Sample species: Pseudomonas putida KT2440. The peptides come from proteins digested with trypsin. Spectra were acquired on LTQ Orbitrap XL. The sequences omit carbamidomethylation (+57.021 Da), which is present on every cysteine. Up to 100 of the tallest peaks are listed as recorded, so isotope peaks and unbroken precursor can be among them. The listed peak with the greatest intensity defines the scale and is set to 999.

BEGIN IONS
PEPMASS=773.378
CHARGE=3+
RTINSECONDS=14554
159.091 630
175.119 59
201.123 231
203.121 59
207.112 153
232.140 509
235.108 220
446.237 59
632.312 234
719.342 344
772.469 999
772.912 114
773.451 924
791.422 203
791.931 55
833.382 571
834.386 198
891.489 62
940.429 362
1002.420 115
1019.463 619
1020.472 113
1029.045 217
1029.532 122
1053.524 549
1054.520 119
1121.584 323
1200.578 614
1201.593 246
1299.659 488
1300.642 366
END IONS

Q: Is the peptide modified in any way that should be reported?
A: Negative.

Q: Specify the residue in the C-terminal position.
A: Arginine, symbol R.

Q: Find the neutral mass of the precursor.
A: 2317.112 Da = 3 × (m/z − 1.00728).

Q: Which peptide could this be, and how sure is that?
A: DIDVRPEDIFVWNSWVDGR (99%)

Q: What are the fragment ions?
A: imm(W) (159.09), y1 (175.12), a2 (201.12), y2 (232.14), y4 (446.24), y5 (632.31), y6 (719.34), y7 (833.38), y7 M+1 (834.39), b8 (940.43), y8-NH3 (1002.42), y8 (1019.46), y8 M+1 (1020.47), b9 (1053.52), b9 M+1 (1054.52), b10 (1200.58), b11 (1299.66)

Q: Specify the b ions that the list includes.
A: b8, b9, b10 and b11.